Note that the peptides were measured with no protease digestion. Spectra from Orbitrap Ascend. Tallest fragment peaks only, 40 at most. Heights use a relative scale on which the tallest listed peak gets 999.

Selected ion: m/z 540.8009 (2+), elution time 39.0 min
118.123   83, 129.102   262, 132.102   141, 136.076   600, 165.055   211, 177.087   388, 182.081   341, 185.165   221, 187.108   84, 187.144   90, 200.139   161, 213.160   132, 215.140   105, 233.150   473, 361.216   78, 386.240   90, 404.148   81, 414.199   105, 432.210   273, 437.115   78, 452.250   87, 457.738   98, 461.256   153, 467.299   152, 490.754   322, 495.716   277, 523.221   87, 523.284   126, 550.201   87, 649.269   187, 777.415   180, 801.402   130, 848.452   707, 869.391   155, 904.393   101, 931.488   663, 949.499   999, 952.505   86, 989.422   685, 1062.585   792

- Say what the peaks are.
  b8 949.499
b7 848.452
b8-H2O 931.488
imm. Y 136.076
y2 233.150
b6 777.415
b4-H2O 467.299
y1 132.102
y2-H2O 215.140
b3 386.240
y8 952.505

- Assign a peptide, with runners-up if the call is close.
  1) KEKVYEATI (good)

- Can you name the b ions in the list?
  b3, b6, b7 and b8.

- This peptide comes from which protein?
  Probable helicase with zinc finger domain (HELZ, P42694), residues 551 to 559.

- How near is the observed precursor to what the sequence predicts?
  m/z (calc) = 540.8004; error = +0.9 ppm.